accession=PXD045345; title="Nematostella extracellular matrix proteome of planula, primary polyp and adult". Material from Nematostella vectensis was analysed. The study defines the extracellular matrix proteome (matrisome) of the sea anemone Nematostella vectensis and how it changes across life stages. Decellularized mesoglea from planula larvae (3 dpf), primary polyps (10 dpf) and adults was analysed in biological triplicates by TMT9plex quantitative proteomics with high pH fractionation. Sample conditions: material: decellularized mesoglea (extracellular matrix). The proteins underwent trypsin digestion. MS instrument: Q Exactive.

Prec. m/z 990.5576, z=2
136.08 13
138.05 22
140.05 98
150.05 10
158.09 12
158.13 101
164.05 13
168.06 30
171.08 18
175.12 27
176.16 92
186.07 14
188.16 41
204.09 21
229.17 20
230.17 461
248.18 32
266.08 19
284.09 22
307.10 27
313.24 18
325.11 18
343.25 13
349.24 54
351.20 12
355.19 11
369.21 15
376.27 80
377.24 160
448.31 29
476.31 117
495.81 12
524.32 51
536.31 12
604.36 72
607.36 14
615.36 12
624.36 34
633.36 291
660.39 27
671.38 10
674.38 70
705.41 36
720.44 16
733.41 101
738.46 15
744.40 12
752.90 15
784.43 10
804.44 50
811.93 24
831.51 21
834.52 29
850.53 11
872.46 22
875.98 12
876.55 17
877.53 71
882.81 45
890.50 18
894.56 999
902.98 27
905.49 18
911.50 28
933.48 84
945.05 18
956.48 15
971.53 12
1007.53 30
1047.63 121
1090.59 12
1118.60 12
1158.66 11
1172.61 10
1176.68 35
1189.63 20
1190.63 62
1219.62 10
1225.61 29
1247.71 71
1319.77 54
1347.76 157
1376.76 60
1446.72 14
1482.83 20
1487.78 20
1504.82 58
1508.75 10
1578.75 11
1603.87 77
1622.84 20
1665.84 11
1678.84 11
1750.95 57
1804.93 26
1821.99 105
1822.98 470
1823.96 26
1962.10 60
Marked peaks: [(376.27, "y1 +K[+229.1629]"), (536.31, "y2 +C[+57.0215]"), (633.36, "y3 +P"), (1047.63, "y5 +GK[+229.1629]"), (524.32, "y5(2+)"), (1176.68, "y6 +E"), (1247.71, "y7 +A"), (624.36, "y7(2+)"), (1376.76, "y8 +E"), (1504.82, "y9 +Q"), (752.90, "y9(2+)"), (1603.87, "y10 +V"), (377.24, "b1 +[+229.1629]-F"), (476.31, "b2 +V"), (604.36, "b3 +Q"), (733.41, "b4 +E"), (804.44, "b5 +A"), (933.48, "b6 +E"), (1347.76, "b8 +GK[+229.1629]"), (674.38, "b8(2+)"), (615.36, "y7-H2O(2+)"), (1487.78, "y9-NH3"), (744.40, "y9-NH3(2+)"), (349.24, "a1"), (448.31, "a2"), (705.41, "a4"), (905.49, "a6"), (1319.77, "a8"), (230.17, "cleaved tag")]
Candidate sequences:
1. [+229.1629]-FVQEAEGK[+229.1629]PC[+57.0215]K[+229.1629] (prob. 0.90)
Mods: a TMT 6/10/11-plex tag on the N-terminus, a TMT 6/10/11-plex tag on K8, carbamidomethylation on C10 and a TMT 6/10/11-plex tag on K11
Precursor mass error: -5.7 ppm
Explained intensity: 43%
Source protein: Superoxide dismutase [Cu-Zn] (NEMVEDRAFT_v1g165732, A7S2P2)
Organism: Nematostella vectensis
Measured neutral mass: 1979.101 Da